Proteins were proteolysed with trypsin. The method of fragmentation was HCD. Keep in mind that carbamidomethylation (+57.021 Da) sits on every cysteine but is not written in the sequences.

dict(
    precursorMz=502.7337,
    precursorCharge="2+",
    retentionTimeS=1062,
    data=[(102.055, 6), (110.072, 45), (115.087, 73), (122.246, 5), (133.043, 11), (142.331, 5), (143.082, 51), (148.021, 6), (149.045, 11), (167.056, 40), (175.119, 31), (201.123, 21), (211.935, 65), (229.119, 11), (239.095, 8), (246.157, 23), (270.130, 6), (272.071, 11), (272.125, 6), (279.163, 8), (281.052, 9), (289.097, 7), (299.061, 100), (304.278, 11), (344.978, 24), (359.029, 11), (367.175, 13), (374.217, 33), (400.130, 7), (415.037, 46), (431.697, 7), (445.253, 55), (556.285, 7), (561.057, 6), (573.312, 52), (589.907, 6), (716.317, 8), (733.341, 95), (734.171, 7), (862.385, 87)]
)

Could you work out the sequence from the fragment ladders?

From precursor m/z 502.7337 and charge 2+, the neutral mass comes to 1003.453 Da.

Here is the y series, read from the C-terminus and starting from water plus a proton (19.018):
y1 175.119: +156.101 = R
y2 246.157: +71.038 = A
y3 374.217: +128.060 = Q
y4 445.253: +71.036 = A
y5 573.312: +128.059 = Q
y6 733.341: +160.029 = C(+57.02)
y7 862.385: +129.044 = E
How far from the last y ion to MH+? 142.08 = perhaps A + A

b ions, from the N-terminus, starting at a proton (1.007):
b(n) 143.082: +142.075 = perhaps A + A
b(n) 272.125: +129.043 = E

So far the sequence reads (142.075 Da)ECQAQAR, with masses in place of the unread parts.

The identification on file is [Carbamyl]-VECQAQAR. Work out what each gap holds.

Gap 142.075 -> [Carbamyl]-V (142.074)
Whole peptide: calculated 1003.451 Da, measured 1003.453.

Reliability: 0.99
Peak annotations:
102.06	immonium E
115.09	a1+
133.04	immonium C(cam)
143.08	b1+
175.12	y1+
246.16	y2+
272.13	b2+
289.10	int(CQ)
367.18	y6++
374.22	y3+
431.70	y7++
445.25	y4+
556.29	y5-NH3+
573.31	y5+
716.32	y6-NH3+
733.34	y6+
862.39	y7+